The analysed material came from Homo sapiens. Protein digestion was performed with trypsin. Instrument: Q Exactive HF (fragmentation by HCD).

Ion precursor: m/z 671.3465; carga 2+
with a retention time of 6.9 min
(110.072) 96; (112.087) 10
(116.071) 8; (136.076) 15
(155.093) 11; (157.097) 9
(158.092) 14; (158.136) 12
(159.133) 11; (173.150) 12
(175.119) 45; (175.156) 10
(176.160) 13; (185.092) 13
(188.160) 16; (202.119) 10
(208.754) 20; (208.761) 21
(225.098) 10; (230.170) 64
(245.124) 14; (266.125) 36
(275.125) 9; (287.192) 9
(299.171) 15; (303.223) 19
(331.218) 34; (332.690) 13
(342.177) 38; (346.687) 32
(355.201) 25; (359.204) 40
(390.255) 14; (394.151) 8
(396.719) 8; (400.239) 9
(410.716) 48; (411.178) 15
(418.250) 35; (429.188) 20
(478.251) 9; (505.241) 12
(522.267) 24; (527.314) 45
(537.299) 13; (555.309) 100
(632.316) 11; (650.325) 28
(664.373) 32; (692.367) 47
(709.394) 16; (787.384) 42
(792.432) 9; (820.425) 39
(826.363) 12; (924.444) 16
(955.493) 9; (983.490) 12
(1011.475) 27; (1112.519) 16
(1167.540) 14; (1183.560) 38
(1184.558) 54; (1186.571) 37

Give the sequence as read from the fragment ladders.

A neutral mass of 1340.678 Da follows from the precursor at m/z 671.3465 with charge 2+.

y-ion series, C-terminus onward, starting at 19.018 (water plus a proton):
y1 175.119: +156.101 = R
y3 359.204: +184.085 = possibly P + S (order not shown)
y4 522.267: +163.063 = Y
y5 650.325: +128.058 = Q
y6 787.384: +137.059 = H
y7 924.444: +137.060 = H
y8 1011.475: +87.031 = S
Interval from the last y ion to the full peptide (MH+): 330.21 = T with the terminal +229.16

b ions, from the N-terminus, starting at a proton (1.007):
b1 331.218: +330.211 = T with the terminal +229.16
b2 418.250: +87.032 = S
b3 555.309: +137.059 = H
b4 692.367: +137.058 = H
b5 820.425: +128.058 = Q
b6 983.490: +163.065 = Y
Difference between MH+ less water and the last b ion: 340.19 = an unresolved gap

These steps get as far as [TMT6plex]-TSHHQY(184.085 Da)R, leaving the gaps open.

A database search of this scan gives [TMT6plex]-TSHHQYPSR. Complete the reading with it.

184.085: PS, 184.085 by calculation
Peptide mass: 1340.679 Da (calculated).

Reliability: 0.99
Peaks accounted for: 110.072 (H immonium), 112.087 (R-17 immonium), 136.076 (Y immonium), 157.097 (int. PS-28), 158.092 (y(1)-17), 175.119 (y(1)), 185.092 (int. PS), 225.098 (int. SH), 230.170 (intact tag), 245.124 (y(2)-17), 266.125 (int. HQ), 275.125 (int. HH), 303.223 (a(1)), 331.218 (b(1)), 342.177 (y(3)-17), 346.687 (b(4)(2+)), 359.204 (y(3)), 390.255 (a(2)), 400.239 (b(2)-18), 410.716 (b(5)(2+)), 418.250 (b(2)), 429.188 (int. HQY), 505.241 (y(4)-17), 522.267 (y(4)), 527.314 (a(3)), 537.299 (b(3)-18), 555.309 (b(3)), 632.316 (y(5)-18), 650.325 (y(5)), 664.373 (a(4)), 692.367 (b(4)), 787.384 (y(6)), 792.432 (a(5)), 820.425 (b(5)), 924.444 (y(7)), 955.493 (a(6)), 983.490 (b(6)), 1011.475 (y(8))